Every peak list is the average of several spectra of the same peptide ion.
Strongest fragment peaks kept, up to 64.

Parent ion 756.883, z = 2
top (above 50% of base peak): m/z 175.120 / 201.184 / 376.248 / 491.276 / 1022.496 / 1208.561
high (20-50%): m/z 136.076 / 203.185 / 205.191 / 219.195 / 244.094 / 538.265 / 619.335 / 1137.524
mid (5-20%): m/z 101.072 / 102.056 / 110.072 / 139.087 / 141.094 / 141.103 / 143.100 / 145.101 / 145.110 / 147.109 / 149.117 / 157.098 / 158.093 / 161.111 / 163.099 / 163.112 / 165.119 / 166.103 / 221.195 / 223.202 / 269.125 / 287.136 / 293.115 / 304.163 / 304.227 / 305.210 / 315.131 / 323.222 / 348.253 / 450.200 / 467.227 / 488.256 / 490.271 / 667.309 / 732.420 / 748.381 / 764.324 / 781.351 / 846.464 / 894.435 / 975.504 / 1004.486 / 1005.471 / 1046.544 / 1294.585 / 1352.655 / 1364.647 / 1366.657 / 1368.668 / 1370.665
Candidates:
#1 [+304.2054]-ADQINEAYER [high]
PTMs: an iTRAQ 8-plex tag on the N-terminus | Theoretical neutral mass: 1511.7523 Da | Explained intensity: 55% | Protein match: Aldehyde reductase YahK (yahK, P75691) | Order taken from the database: none
What each peak is:
imm(Q)	101.07
imm(E)	102.06
imm(Y)	136.08
y1-NH3	158.09
y1	175.12
int DQ	244.09
y2-NH3	287.14
int YE	293.12
y2	304.16
intact tag	305.21
int NEA	315.13
a1	348.25
b1	376.25
y3-NH3	450.20
y3	467.23
b2	491.28
y4	538.27
b3	619.34
y5	667.31
b4	732.42
precursor-NH3²⁺	748.38
y6-NH3	764.32
y6	781.35
b5	846.46
y7	894.44
b6	975.50
y8-H2O	1004.49
y8-NH3	1005.47
y8	1022.50
b7	1046.54
y9	1137.52

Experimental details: The sample was taken from Escherichia coli. The fragments were produced by HCD.